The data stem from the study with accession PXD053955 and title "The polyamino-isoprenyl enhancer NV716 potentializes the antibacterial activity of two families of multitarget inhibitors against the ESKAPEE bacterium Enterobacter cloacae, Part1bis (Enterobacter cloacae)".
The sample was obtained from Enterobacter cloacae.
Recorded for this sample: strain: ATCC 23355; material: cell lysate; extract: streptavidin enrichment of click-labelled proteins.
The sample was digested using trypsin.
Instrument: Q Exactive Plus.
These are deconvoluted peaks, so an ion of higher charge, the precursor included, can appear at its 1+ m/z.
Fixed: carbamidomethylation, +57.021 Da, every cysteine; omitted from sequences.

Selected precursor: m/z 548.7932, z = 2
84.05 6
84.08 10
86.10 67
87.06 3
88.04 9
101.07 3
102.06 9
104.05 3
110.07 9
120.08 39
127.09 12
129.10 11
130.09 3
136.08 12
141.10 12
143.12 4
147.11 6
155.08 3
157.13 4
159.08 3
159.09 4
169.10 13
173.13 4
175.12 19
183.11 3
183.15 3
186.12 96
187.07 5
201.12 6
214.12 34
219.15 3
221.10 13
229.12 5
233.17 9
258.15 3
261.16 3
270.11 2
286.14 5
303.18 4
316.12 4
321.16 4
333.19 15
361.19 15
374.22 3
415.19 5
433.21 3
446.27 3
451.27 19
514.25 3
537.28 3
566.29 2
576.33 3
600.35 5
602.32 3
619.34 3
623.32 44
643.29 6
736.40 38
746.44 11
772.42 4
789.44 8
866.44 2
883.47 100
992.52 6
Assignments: 175.12 is y1 +R, 451.27 is y3 +IY, 566.29 is y4 +D, 623.32 is y5 +G, 736.40 is y6 +I, 883.47 is y7 +F, 214.12 is b2 +NV, 361.19 is b3 +F, 321.16 is y2-NH3, 866.44 is y7-NH3, 87.06 is a1, 186.12 is a2, 333.19 is a3, 201.12 is int(DI-CO), 229.12 is int(DI), 233.17 is int(FI-CO), 261.16 is int(FI), 286.14 is int(IGD), 433.21 is int(FIGD), 86.10 is imm(L/I), 88.04 is imm(D), 120.08 is imm(F), 136.08 is imm(Y)
Shortlist:
#1 NVFIGDIYR - 99%
Modified residues: none
Matched intensity: 71%
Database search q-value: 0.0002
Precursor neutral mass: 1095.572 Da
Order not shown by the fragments: N1-V2, I7-Y8